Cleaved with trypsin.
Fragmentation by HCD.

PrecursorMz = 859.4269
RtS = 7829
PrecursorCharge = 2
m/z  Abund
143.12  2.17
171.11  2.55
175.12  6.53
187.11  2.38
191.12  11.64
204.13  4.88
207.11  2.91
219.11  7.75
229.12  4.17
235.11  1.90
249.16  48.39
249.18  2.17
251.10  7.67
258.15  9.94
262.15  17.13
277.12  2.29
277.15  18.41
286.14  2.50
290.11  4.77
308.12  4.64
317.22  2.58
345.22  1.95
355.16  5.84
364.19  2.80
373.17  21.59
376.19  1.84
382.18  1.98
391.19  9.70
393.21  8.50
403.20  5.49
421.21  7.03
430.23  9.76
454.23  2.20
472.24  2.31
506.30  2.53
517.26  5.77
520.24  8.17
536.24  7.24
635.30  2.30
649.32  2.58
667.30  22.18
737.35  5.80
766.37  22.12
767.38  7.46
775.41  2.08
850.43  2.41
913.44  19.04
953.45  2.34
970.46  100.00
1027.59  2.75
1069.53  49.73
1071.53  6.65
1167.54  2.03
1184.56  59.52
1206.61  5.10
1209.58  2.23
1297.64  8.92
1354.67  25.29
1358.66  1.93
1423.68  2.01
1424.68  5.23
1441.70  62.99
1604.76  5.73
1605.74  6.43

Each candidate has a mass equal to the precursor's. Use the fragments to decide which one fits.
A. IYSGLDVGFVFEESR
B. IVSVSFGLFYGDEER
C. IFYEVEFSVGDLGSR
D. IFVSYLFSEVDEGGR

Chosen: A (IYSGLDVGFVFEESR).

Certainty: 99%
Peak labels:
970.46,y8
1441.70,y13
1184.56,y10
1069.53,y9
249.16,a2
1354.67,y12
667.30,y5
766.37,y6
373.17,internal-SGLD
913.44,y7
277.15,b2
262.15,y2
258.15,internal-SGL
391.19,y3
1297.64,y11
393.21,a4
520.24,y4
251.10,internal-YS
421.21,b4
175.12,y1
1604.76,y14
403.20,b4-H2O
290.11,internal-YSG-H2O
308.12,internal-YSG
229.12,internal-LD
364.19,b3
649.32,b6
171.11,internal-GL
286.14,internal-GLD
143.12,internal-GL-CO
1167.54,y10-NH3
1423.68,y13-H2O
376.19,internal-VFE